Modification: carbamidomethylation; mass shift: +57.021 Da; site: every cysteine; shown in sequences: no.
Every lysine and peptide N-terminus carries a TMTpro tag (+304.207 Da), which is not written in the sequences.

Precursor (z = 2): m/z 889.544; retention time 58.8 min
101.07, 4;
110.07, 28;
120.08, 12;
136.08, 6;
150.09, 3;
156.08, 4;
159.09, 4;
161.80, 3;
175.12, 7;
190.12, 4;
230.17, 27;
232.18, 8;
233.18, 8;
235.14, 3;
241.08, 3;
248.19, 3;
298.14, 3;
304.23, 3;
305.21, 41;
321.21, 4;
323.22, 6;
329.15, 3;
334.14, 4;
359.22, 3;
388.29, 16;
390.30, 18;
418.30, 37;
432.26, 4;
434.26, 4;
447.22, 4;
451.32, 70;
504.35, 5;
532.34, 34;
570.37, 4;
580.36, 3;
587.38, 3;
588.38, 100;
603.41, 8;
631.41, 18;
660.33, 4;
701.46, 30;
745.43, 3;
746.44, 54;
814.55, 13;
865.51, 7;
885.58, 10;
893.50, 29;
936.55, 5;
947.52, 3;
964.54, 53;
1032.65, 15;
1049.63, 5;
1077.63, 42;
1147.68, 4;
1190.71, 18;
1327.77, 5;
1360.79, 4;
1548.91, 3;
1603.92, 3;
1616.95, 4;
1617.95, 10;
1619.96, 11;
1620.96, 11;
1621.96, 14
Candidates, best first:
1. LNVDFALIHK (0.99)
Molecular formula: C71[13C]14H138N16[15N]4O20
Calculated monoisotopic mass: 1777.0747 Da
Matched intensity: 78%
Backbone bonds with an ion: 9 of 9
Observed mass: 1777.073 Da
Marked peaks: 451.32 is y1, 588.38 is y2, 701.46 is y3, 814.55 is y4, 885.58 is y5, 1032.65 is y6, 1147.68 is y7, 1360.79 is y9, 418.30 is b1, 532.34 is b2, 631.41 is b3, 746.44 is b4, 893.50 is b5, 964.54 is b6, 1077.63 is b7, 1190.71 is b8, 1327.77 is b9, 570.37 is y2-H2O, 947.52 is b6-NH3, 390.30 is a1, 504.35 is a2, 603.41 is a3, 865.51 is a5, 936.55 is a6, 1049.63 is a7, 329.15 is internal NVD, 334.14 is internal DFA, 447.22 is internal DFAL, 110.07 is imm H, 120.08 is imm F, 305.21 is cleaved tag

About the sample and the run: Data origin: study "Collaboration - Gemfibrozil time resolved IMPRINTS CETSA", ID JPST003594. The biological material was derived from Homo sapiens. Conditions of this sample: strain: PC3; fraction: 18. Proteins were proteolysed with trypsin. Instrument = Q Exactive; fragmentation = HCD.